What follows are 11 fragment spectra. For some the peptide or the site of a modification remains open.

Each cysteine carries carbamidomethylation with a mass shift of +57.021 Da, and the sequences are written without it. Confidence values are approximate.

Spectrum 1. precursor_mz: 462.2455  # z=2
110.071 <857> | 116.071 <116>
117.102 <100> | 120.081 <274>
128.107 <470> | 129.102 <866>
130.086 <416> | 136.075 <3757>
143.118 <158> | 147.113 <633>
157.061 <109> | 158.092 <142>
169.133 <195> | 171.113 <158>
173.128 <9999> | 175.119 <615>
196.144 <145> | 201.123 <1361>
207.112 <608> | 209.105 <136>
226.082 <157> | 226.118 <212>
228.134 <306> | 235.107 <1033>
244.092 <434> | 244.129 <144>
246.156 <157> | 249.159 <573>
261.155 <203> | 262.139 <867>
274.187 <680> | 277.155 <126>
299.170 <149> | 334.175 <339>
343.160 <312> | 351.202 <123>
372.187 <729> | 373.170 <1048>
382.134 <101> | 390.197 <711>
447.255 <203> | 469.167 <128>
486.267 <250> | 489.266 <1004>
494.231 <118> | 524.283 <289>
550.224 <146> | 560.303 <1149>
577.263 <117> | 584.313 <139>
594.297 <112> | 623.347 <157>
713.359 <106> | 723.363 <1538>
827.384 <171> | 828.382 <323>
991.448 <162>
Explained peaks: 147.11 (y1 +K) | 262.14 (y2 +D) | 390.20 (y3 +Q) | 489.27 (y4 +V) | 560.30 (y5 +A) | 723.36 (y6 +Y) | 201.12 (b2 +SL) | 129.10 (y1-H2O) | 130.09 (y1-NH3) | 244.13 (y2-H2O) | 372.19 (y3-H2O) | 373.17 (y3-NH3) | 173.13 (a2) | 143.12 (int AV-CO) | 171.11 (int AV) | 207.11 (int YA-CO) | 228.13 (int VQ) | 235.11 (int YA) | 244.09 (int QD) | 249.16 (int LY-CO) | 277.16 (int LY) | 299.17 (int AVQ) | 334.18 (int YAV) | 343.16 (int VQD) | 136.08 (imm Y)
Candidate: SLYAVQDK
Confidence in the match: firm, 98%
Mass error: +0.5 ppm
Matched intensity: 80%
Order not shown by the fragments: S1-L2

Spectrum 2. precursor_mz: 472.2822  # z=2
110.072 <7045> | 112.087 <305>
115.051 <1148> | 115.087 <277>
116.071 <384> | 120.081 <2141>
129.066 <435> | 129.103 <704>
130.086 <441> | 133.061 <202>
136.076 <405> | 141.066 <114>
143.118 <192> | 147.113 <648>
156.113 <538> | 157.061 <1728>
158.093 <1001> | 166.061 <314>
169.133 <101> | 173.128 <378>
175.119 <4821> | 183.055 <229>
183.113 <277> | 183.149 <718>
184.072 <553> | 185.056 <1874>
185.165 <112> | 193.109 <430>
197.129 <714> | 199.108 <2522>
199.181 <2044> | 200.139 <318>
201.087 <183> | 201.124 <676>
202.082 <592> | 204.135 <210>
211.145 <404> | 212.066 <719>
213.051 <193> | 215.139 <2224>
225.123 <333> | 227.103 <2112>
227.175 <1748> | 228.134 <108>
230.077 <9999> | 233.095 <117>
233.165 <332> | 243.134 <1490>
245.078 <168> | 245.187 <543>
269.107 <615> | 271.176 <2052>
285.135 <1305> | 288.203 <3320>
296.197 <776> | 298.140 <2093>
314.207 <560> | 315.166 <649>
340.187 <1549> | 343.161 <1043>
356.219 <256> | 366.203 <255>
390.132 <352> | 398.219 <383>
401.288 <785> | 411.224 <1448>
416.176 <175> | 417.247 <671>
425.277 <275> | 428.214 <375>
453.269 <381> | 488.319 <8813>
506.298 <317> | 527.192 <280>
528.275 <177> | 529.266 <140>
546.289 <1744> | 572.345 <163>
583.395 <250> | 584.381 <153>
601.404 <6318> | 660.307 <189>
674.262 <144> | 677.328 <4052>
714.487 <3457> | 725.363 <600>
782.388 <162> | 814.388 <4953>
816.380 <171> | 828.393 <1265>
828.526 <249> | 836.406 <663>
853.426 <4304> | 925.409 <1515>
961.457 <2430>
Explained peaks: no assignments
Candidate: unknown

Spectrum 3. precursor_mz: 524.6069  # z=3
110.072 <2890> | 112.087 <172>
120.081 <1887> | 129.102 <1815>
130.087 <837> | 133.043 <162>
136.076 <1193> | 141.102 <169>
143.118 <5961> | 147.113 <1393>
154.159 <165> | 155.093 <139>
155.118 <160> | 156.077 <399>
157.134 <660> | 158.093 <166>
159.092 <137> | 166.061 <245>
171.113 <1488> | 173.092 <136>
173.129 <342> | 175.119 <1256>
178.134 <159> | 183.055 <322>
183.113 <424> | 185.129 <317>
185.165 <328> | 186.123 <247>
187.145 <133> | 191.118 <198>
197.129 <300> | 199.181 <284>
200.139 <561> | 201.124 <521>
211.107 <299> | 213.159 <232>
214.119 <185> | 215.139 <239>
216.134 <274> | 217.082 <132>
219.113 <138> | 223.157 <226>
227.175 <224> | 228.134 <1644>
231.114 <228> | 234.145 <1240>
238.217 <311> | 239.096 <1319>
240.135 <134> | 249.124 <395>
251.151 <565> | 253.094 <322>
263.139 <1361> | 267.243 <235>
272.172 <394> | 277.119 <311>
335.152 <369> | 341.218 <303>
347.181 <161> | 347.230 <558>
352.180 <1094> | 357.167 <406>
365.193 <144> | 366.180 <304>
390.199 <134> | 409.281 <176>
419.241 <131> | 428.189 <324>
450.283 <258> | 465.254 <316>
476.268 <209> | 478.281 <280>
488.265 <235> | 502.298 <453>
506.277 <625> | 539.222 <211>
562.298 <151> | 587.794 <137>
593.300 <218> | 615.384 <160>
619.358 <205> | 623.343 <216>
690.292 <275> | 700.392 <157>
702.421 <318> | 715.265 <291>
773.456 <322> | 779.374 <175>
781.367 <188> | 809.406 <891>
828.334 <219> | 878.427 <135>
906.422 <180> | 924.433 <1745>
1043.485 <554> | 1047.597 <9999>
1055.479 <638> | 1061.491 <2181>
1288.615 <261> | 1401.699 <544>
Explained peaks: no assignments
Candidate: no reliable match

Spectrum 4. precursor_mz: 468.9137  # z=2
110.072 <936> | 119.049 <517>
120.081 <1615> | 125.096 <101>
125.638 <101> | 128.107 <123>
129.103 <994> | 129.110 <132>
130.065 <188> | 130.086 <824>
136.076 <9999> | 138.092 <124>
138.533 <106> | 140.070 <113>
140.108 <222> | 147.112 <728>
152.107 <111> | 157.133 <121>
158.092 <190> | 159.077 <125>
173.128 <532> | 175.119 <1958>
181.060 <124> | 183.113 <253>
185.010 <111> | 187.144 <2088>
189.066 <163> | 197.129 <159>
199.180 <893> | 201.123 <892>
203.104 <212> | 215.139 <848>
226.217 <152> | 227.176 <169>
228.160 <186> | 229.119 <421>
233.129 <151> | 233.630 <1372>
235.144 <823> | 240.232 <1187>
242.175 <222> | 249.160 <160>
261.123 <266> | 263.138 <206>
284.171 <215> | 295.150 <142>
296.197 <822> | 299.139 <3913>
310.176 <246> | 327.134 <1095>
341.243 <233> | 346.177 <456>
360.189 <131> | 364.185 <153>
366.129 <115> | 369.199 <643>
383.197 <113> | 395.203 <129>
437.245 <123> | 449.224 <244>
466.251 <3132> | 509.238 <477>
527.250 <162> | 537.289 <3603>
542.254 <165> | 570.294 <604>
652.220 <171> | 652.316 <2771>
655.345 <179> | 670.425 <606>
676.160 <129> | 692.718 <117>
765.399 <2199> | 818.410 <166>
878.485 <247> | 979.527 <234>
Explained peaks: no assignments
Candidate: no confident match

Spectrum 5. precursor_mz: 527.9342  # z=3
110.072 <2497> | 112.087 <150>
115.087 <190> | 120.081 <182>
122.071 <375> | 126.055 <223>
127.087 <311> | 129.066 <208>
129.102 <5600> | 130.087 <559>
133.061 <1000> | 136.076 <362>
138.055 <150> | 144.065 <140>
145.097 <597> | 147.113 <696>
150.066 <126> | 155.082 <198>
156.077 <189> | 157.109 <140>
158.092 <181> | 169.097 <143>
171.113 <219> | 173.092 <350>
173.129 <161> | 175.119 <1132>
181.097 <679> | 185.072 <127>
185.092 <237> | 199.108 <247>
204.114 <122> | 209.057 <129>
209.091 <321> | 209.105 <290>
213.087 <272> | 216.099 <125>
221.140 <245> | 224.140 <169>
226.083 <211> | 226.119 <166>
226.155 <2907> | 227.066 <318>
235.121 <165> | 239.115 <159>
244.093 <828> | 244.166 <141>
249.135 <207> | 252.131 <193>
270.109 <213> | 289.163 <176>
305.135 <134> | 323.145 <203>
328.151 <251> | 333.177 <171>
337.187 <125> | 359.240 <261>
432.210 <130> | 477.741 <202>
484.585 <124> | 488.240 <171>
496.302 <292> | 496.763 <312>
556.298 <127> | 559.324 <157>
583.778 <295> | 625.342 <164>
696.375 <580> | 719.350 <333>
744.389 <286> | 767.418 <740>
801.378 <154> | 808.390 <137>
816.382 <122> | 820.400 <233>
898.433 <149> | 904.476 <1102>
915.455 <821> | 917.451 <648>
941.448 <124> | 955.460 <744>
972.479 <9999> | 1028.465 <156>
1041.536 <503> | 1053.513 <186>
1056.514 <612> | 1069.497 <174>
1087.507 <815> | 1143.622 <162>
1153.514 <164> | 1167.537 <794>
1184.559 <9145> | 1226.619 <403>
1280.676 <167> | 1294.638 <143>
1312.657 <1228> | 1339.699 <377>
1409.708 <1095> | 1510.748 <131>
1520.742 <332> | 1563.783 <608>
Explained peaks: 175.12 (y1 +R) | 289.16 (y3 +GG) | 1087.51 (y12) | 1184.56 (y13 +P) | 1312.66 (y14 +K) | 1409.71 (y15 +P) | 1510.75 (y16 +T) | 173.09 (b2 +AT) | 157.11 (y1-H2O) | 158.09 (y1-NH3) | 1069.50 (y12-H2O) | 1167.54 (y13-NH3) | 583.78 (y13-H2O(2+)) | 1294.64 (y14-H2O) | 155.08 (b2-H2O) | 252.13 (b3-H2O) | 145.10 (a2) | 112.09 (imm R-NH3)
Candidate: ATPKPEGPGGMGGRGGR
Confidence in the match: good, 90%
Mass error: -2.1 ppm
Matched intensity: 28%
Species: Trichoplusia ni
Order not shown by the fragments: E6-R14

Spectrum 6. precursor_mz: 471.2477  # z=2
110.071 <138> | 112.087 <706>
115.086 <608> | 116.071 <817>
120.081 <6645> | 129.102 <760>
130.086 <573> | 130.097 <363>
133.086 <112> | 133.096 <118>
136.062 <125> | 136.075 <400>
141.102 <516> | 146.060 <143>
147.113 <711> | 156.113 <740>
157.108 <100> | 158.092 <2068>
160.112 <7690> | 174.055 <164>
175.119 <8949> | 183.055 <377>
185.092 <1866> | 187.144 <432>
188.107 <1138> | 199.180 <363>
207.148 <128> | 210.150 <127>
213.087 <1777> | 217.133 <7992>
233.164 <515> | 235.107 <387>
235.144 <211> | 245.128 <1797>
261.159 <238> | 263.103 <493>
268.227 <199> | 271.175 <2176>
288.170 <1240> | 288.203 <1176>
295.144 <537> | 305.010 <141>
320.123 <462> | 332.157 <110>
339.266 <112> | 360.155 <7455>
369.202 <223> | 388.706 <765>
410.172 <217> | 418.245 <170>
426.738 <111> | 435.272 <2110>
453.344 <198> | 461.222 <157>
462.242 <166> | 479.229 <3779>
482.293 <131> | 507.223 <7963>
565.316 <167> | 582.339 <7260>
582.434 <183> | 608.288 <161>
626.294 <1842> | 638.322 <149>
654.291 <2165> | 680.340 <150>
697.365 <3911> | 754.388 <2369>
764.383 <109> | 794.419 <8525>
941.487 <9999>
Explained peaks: no assignments
Candidate: unassigned

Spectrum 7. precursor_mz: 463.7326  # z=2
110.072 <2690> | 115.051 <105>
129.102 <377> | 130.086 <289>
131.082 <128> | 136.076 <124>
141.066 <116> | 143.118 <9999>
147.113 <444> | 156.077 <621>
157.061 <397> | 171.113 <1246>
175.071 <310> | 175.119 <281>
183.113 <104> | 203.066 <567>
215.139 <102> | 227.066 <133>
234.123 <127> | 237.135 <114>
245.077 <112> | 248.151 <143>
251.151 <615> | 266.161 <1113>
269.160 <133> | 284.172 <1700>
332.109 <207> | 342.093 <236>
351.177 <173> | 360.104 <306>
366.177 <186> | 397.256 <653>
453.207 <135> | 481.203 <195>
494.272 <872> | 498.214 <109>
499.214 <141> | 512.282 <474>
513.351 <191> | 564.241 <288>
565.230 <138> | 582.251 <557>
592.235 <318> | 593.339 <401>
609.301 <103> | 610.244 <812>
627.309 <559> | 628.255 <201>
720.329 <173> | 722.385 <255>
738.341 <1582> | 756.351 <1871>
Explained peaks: 147.11 (y1 +K) | 284.17 (y2 +H) | 397.26 (y3 +L) | 512.28 (y4 +D) | 627.31 (y5 +D) | 756.35 (y6 +E) | 171.11 (b2 +GI) | 129.10 (y1-H2O) | 130.09 (y1-NH3) | 266.16 (y2-H2O) | 494.27 (y4-H2O) | 609.30 (y5-H2O) | 738.34 (y6-H2O) | 143.12 (a2) | 227.07 (int ED-H2O) | 245.08 (int ED) | 251.15 (int LH) | 342.09 (int EDD-H2O) | 360.10 (int EDD) | 366.18 (int DLH) | 481.20 (int DDLH) | 110.07 (imm H)
Candidate: GIEDDLHK
Confidence in the match: good, 95%
Mass error: +0.1 ppm
Matched intensity: 78%
Order not shown by the fragments: G1-I2

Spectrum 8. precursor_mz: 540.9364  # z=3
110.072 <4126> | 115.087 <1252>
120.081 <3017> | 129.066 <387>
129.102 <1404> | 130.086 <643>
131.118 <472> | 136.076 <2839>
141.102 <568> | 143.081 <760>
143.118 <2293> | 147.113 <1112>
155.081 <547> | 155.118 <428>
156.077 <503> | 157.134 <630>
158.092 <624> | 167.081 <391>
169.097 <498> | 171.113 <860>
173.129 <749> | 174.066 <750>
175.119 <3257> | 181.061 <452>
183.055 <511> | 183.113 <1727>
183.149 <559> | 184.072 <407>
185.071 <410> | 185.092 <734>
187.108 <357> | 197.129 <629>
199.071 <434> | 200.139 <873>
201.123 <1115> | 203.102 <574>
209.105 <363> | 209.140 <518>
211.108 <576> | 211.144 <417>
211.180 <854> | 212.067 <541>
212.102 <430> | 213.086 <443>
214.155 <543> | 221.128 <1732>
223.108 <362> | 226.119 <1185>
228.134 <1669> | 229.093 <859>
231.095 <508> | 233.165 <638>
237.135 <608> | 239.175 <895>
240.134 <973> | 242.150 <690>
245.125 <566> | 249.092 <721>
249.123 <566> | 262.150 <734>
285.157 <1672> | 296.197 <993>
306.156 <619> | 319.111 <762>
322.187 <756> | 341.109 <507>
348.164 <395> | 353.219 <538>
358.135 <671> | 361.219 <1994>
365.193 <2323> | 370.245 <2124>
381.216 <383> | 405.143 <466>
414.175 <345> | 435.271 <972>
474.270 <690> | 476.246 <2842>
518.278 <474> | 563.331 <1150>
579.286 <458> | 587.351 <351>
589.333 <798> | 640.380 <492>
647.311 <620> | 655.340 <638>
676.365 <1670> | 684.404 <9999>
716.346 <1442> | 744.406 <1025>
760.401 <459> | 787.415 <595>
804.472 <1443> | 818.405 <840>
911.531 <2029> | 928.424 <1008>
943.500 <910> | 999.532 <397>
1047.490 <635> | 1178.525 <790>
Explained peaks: 147.11 (y1 +K) | 381.22 (y3 +FS) | 518.28 (y4 +H) | 647.31 (y5 +E) | 760.40 (y6 +I) | 228.13 (b2 +LN) | 129.10 (y1-H2O) | 130.09 (y1-NH3) | 211.11 (b2-NH3) | 200.14 (a2) | 110.07 (imm H) | 120.08 (imm F) | 136.08 (imm Y)
Candidate: LNLQDNYIEHFSK
Confidence in the match: good, 85%
Mass error: -4.3 ppm
Matched intensity: 18%
Species: Spodoptera frugiperda
Order not shown by the fragments: L1-N2, L3-Y7, F11-S12

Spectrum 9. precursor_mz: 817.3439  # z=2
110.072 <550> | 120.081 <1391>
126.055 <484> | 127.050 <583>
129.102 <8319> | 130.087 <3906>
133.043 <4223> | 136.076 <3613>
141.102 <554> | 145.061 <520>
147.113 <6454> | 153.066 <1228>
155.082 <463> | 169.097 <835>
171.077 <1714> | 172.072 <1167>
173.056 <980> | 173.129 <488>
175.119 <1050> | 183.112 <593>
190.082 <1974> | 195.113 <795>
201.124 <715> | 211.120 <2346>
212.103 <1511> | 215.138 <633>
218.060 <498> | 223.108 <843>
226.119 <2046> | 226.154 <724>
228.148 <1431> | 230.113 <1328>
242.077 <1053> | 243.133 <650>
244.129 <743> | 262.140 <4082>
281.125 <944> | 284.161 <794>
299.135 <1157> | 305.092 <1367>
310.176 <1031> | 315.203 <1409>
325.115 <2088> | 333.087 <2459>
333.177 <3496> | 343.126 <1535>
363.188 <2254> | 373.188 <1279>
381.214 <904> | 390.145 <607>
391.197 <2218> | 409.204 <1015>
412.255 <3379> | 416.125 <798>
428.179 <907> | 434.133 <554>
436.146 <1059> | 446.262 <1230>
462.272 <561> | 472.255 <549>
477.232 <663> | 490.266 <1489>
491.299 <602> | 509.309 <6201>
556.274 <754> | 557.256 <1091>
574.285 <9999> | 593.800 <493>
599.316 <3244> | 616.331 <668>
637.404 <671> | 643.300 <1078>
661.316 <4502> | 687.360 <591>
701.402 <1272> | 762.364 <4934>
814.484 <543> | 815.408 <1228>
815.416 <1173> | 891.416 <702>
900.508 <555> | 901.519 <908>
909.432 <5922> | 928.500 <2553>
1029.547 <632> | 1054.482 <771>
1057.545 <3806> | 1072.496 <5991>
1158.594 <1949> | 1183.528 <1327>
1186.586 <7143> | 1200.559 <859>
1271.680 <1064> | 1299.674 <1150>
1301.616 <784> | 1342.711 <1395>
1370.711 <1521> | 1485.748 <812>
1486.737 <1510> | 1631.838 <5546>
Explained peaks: no assignments
Candidate: no reliable match

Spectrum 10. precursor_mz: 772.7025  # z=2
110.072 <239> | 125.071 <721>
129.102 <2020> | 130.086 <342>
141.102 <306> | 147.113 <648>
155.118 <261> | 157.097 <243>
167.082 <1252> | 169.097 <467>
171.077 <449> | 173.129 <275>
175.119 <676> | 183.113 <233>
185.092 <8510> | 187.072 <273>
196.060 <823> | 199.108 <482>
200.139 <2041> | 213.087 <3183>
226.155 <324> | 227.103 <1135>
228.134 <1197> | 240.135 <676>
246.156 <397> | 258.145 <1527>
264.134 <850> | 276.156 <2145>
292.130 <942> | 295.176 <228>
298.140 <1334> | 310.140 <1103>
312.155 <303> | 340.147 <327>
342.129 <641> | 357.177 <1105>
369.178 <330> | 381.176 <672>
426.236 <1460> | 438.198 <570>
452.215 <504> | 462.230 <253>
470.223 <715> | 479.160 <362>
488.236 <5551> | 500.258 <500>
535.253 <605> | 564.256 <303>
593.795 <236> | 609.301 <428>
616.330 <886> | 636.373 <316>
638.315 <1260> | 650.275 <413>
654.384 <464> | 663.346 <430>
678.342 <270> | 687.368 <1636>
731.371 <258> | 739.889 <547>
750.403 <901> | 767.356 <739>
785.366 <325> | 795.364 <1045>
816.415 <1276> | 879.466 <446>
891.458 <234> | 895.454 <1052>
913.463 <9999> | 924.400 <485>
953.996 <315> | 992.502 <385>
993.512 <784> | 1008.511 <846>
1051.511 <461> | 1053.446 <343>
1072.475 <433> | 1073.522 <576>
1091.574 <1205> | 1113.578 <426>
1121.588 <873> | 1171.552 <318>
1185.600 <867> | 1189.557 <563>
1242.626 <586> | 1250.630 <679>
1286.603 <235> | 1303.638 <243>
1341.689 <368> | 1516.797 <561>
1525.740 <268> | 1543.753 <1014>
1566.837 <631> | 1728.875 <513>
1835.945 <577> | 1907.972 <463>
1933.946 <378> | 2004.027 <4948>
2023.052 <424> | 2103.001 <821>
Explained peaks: no assignments
Candidate: none found

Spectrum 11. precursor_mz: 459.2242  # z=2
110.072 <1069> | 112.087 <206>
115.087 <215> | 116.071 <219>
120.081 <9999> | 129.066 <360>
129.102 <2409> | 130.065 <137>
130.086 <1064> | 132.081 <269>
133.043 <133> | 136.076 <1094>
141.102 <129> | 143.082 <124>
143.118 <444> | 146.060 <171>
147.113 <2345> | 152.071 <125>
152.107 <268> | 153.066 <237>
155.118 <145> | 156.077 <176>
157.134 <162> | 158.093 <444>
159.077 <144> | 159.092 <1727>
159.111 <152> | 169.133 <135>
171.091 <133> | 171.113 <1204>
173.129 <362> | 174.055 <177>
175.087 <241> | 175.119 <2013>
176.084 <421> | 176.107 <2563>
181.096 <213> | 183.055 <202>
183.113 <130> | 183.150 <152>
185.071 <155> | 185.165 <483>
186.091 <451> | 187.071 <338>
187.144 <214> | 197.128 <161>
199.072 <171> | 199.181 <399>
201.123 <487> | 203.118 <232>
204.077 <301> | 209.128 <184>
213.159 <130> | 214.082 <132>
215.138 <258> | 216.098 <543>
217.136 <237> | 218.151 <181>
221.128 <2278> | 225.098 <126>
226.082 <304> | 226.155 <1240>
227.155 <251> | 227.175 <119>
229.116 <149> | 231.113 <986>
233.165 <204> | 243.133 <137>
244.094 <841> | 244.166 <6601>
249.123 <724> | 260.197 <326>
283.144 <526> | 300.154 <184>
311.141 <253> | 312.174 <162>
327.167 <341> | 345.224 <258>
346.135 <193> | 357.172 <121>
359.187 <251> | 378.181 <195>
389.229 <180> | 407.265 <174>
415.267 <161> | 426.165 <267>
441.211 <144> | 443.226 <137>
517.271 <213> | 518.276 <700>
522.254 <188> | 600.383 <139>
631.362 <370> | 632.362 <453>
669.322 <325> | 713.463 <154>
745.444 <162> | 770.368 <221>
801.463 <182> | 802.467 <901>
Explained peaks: no assignments
Candidate: not identified

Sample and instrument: The study's record names Spodoptera frugiperda and Trichoplusia ni. The peptides result from digestion with trypsin. Where isotope peaks gave a fragment's charge, it was converted to its singly charged m/z.